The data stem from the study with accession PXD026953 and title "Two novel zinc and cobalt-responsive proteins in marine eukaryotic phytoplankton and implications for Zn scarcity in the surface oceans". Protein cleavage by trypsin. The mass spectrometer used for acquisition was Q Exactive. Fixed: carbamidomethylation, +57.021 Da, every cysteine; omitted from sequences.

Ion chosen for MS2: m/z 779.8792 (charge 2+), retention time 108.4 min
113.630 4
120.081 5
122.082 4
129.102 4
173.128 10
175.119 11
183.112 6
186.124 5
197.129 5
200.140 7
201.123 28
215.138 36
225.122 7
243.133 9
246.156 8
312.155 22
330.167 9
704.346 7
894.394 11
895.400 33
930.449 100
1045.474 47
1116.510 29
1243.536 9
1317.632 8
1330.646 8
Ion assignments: 175.119 [y1] | 704.346 [y6] | 930.449 [y8] | 1045.474 [y9] | 1116.510 [y10] | 243.133 [b2] | 330.167 [b3] | 225.122 [b2-H2O] | 312.155 [b3-H2O] | 215.138 [a2] | 173.128 [internal-IS-CO] | 183.112 [internal-IS-H2O] | 201.123 [internal-IS]
Leading candidate: EISLADPECNVGVR [99%]
PTMs: only the fixed ones
Formula: C64H107N19O24S
From protein: Uncharacterized protein (THAPSDRAFT_6610, B8C4T7)
Position in protein: 96-109
Measured neutral mass: 1557.744 Da
Stretches of unproven order: E1-I2, P7-E8, C9-V13